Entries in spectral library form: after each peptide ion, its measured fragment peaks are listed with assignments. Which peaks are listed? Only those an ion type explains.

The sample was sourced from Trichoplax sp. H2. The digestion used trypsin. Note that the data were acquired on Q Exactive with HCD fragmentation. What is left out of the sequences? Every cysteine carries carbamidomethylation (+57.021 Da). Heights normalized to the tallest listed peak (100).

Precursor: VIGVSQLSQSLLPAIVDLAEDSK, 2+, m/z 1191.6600
185.164 6 a2
187.107 4 VS internal
213.159 9 b2
216.096 10 SQ internal
234.143 8 y2
244.127 3 GVS internal
270.180 12 b3
282.180 4 LPA internal
311.168 3 SQL-H2O internal
315.163 3 VSQ internal
329.181 7 SQL internal
341.252 8 a4
349.169 6 y3
369.247 5 b4
438.268 4 b5-H2O
478.211 6 y4
496.275 4 PAIVD internal
549.245 14 y5
566.328 4 b6-H2O
567.314 5 b6-NH3
584.336 7 b6
609.354 4 PAIVDL internal
662.333 12 y6
680.396 4 b7-NH3
697.419 12 b7
766.442 5 b8-H2O
777.354 14 y7
784.453 4 b8
876.426 17 y8
894.496 3 b9-H2O
912.503 4 b9
981.537 4 b10-H2O
989.513 7 y9
999.547 6 b10
1094.616 6 b11-H2O
1112.617 10 b11
1157.598 100 y11
1208.685 3 b12-NH3
1225.712 5 b12
1226.716 5 b12 M+1
1270.681 33 y12
1383.764 14 y13
1470.799 21 y14
1581.830 7 y15-NH3
1598.856 5 y15
1685.892 22 y16
1798.966 6 y17
2014.054 6 y19
Probability: 0.99

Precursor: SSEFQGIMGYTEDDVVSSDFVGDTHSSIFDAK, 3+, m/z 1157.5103
259.106 24 EF-H2O internal
276.132 52 FQ internal
277.116 24 EF internal
286.101 100 b3-H2O
299.171 38 QGI internal
304.111 54 b3
333.180 14 y3
423.184 13 a4
433.169 12 b4-H2O
451.180 37 b4
480.244 44 y4
561.227 10 b5-H2O
579.235 26 b5
593.320 10 y5
618.250 23 b6-H2O
636.260 32 b6
680.359 24 y6
721.347 11 a7
731.331 24 b7-H2O
749.343 32 b7
767.389 35 y7
880.379 11 b8
904.439 10 y8
906.422 10 y17 2+
1005.493 62 y9
1177.539 87 y11
1267.555 11 y23 2+
1276.607 27 y12
1287.564 21 y24-NH3 2+
1296.062 28 y24 2+
1353.083 10 y25-NH3 2+
1361.588 26 y25 2+
1423.681 26 y13
1446.634 10 y27 2+
1538.698 11 y14
1539.705 12 y14 M+1
1625.728 22 y15
1626.723 24 y15 M+1
1712.764 76 y16
1811.838 44 y17
Probability: 0.99

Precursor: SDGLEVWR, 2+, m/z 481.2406
72.081 42 imm(V)
84.045 10 imm(E-H2O)
86.097 100 imm(L/I)
88.040 2 imm(D)
102.055 7 imm(E)
143.118 11 GL-CO internal
158.092 5 y1-NH3
159.091 8 imm(W)
171.113 4 GL internal
175.071 14 a2
175.119 19 y1
203.066 20 b2
242.077 2 b3-H2O
260.087 21 b3
344.171 2 y2-NH3
361.196 8 y2
460.266 18 y3
571.297 2 y4-H2O
589.308 27 y4
702.396 4 y5
759.409 8 y6
Probability: 0.99